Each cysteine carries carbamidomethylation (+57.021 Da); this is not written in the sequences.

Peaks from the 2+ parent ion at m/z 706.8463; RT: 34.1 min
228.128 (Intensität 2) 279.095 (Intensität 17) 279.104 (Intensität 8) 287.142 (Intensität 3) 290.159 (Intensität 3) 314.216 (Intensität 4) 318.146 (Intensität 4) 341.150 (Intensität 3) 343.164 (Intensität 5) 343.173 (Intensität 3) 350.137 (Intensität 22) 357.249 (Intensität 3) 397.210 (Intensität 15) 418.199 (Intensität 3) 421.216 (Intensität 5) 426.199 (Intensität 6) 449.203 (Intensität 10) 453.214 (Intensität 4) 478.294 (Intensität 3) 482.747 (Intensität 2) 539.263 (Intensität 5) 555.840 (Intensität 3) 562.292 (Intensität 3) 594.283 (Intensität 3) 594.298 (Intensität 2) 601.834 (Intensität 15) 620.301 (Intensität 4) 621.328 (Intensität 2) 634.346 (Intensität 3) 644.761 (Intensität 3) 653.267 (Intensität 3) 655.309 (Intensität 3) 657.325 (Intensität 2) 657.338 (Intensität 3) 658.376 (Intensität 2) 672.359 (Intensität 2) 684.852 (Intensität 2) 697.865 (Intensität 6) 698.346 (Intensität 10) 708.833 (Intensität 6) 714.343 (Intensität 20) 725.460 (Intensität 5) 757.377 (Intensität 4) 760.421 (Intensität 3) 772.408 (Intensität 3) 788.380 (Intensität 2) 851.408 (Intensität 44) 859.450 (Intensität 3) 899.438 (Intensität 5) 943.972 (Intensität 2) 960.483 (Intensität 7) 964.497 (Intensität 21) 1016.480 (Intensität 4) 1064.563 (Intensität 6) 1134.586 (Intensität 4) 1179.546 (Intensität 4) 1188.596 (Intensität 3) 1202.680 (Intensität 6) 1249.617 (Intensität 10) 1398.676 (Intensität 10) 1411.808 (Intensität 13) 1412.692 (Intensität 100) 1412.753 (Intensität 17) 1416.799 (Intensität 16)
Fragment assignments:
397.210,y3 +YSK
657.325,y5 +PY
714.343,y6 +G
851.408,y7 +H
426.199,y7(2+)
964.497,y8 +L
482.747,y8(2+)
1134.586,y10 +AV
1249.617,y11 +D
279.095,b2 +YD
350.137,b3 +A
449.203,b4 +V
562.292,b5 +L
1016.480,b9
1179.546,b10 +Y
698.346,p-17(2+)
1412.692,p
318.146,internal-GPY
Call: YDAVLHGPYYSK
Assignment confidence: 99%
Other possibilities: none
PTMs: none | Formula: C67H93N15O19 | Mass error: +0.6 ppm | Share of listed intensity explained: 57% | Backbone bonds with an ion: 9 of 11 | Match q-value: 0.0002 | Precursor neutral mass: 1411.678 Da

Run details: Source species: Adineta vaga. Digested with trypsin. Spectra from timsTOF Pro.